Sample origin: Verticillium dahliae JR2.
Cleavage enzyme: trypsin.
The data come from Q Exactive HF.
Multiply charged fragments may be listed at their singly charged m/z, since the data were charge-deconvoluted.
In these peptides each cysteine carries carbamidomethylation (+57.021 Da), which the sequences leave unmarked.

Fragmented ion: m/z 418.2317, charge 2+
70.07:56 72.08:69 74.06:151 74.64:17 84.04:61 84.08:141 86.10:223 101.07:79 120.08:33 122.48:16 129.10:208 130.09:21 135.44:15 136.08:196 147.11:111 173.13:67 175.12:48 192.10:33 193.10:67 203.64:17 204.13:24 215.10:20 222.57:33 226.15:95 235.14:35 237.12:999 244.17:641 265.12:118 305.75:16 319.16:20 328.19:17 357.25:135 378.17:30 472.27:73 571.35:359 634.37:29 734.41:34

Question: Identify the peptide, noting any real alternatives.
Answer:
1. TYVDLPK: 0.99

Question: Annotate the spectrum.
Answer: 147.11 [y(1) +K], 244.17 [y(2) +P], 357.25 [y(3) +L], 472.27 [y(4) +D], 571.35 [y(5) +V], 734.41 [y(6) +Y], 265.12 [b(2) +TY], 129.10 [y(1)-H2O], 130.09 [y(1)-NH3], 226.15 [y(2)-H2O], 74.06 [a(1)], 237.12 [a(2)], 215.10 [VD internal], 328.19 [VDL internal], 378.17 [YVD internal], 70.07 [immonium P], 72.08 [immonium V], 84.08 [immonium K-NH3], 86.10 [immonium L/I], 136.08 [immonium Y]

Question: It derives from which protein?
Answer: Adenylosuccinate synthetase (BJF96_g2153, A0AA44WPW9), residues 375 to 381; the same sequence is also encoded elsewhere (other genes: 1).

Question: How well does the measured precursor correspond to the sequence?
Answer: We calculate m/z 418.2316, so the error is +0.2 ppm.

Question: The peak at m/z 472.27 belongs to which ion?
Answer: For m/z 472.27, the assignment is y(4): the last 4 residues (DLPK), charge 1+.